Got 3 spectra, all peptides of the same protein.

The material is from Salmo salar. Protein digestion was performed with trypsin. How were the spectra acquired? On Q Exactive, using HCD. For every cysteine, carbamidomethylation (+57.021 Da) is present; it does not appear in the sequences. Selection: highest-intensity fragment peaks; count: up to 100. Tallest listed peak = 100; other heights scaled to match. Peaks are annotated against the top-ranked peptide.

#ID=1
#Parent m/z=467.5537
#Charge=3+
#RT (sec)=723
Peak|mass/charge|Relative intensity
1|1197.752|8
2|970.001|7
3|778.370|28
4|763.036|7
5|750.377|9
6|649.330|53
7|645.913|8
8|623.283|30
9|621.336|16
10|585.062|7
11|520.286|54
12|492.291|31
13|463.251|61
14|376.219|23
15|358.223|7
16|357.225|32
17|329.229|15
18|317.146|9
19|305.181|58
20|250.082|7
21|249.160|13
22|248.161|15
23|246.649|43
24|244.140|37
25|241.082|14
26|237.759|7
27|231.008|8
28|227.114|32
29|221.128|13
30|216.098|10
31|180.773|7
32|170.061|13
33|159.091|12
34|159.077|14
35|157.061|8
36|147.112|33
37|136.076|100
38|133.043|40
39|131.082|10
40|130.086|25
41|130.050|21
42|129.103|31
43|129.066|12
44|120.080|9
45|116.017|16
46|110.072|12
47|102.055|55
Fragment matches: 147.112 -> y1, 248.161 -> y2, 305.181 -> y3, 376.219 -> y4, 463.251 -> y5, 623.283 -> y6, 244.140 -> b2, 357.225 -> b3, 520.286 -> b4, 649.330 -> b5, 778.370 -> b6, 129.103 -> y1-H2O, 130.086 -> y1-NH3, 227.114 -> b2-NH3, 329.229 -> a3, 492.291 -> a4, 621.336 -> a5, 750.377 -> a6, 129.066 -> internal-AG, 131.082 -> internal-SA-CO, 159.077 -> internal-SA, 216.098 -> internal-SAG, 317.146 -> internal-SAGT, 102.055 -> E immonium, 133.043 -> C(cam) immonium, 136.076 -> Y immonium
First choice: SRLYEECSAGTK, 99%

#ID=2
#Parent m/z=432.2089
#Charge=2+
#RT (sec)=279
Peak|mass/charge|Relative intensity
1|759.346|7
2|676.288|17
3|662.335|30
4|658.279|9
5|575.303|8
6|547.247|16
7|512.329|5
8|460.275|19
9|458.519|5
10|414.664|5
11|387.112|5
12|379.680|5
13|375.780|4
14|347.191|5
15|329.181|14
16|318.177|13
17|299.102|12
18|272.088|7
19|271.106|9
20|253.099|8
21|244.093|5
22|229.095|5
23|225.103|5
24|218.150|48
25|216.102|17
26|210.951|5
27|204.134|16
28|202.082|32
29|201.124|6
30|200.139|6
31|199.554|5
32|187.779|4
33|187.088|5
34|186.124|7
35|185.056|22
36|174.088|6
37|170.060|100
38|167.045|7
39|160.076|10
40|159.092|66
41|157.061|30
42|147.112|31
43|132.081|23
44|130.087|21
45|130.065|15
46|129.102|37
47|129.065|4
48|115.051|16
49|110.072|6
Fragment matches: 147.112 -> y1, 218.150 -> y2, 347.191 -> y3, 460.275 -> y4, 575.303 -> y5, 662.335 -> y6, 202.082 -> b2, 129.102 -> y1-H2O, 130.087 -> y1-NH3, 200.139 -> y2-H2O, 201.124 -> y2-NH3, 329.181 -> y3-H2O, 759.346 -> y7-NH3, 185.056 -> b2-NH3, 271.106 -> b3-H2O, 272.088 -> b3-NH3, 387.112 -> b4-NH3, 174.088 -> a2
First choice: SNSDLEAK, 99%

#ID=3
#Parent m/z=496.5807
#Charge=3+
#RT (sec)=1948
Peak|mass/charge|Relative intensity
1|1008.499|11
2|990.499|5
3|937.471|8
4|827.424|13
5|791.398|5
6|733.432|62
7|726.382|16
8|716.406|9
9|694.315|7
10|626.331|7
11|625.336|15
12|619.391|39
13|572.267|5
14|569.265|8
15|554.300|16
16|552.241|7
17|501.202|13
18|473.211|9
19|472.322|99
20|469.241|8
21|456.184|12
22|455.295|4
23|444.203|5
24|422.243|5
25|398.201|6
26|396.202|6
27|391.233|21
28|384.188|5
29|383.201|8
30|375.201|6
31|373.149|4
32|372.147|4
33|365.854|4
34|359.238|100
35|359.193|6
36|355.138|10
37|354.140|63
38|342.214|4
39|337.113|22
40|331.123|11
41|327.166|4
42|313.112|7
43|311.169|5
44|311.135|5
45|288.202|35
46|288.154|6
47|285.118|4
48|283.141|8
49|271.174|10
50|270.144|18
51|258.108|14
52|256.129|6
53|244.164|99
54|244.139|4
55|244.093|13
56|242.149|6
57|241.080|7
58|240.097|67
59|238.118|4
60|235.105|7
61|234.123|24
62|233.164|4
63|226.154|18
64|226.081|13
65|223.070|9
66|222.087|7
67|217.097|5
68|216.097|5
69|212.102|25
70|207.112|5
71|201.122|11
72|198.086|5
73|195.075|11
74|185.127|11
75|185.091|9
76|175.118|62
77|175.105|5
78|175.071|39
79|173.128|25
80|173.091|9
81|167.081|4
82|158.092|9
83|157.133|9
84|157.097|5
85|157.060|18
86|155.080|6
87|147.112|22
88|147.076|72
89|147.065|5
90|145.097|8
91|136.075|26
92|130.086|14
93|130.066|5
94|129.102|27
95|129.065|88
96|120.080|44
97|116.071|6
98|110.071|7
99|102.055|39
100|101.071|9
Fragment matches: 147.112 -> y1, 244.164 -> y2, 391.233 -> y3, 554.300 -> y4, 625.336 -> y5, 726.382 -> y6, 827.424 -> y7, 175.071 -> b2, 129.102 -> y1-H2O, 130.086 -> y1-NH3, 226.154 -> y2-H2O, 937.471 -> y9-H2O, 469.241 -> y9-H2O 2+, 1008.499 -> y10-H2O, 157.060 -> b2-H2O, 244.093 -> b3-H2O, 331.123 -> b4-H2O, 444.203 -> b5-H2O, 572.267 -> b7-H2O, 147.076 -> a2, 242.149 -> internal-IAG, 270.144 -> internal-SSI-H2O, 288.154 -> internal-SSI, 359.193 -> internal-SSIA, 120.080 -> F immonium, 136.075 -> Y immonium
First choice: SSSSIAGATTAYFPK, 90%
Probably mixed in: EQNFLALR/2 at m/z 495.77, with 175.118 -> y1, 258.108 -> b2, 288.202 -> y2, 359.238 -> y3, 372.147 -> b3, 472.322 -> y4, 619.391 -> y5, 733.432 -> y6

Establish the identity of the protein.
Uncharacterized protein si:ch1073-126c3.2 (si:ch1073-126c3.2, A0A1S3SDM0).

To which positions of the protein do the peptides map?
SRLYEECSAGTK (136-147), SSSSIAGATTAYFPK (166-180), SNSDLEAK (189-196).

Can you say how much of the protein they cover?
The peptides include 35 of the 220 residues of the protein (16%).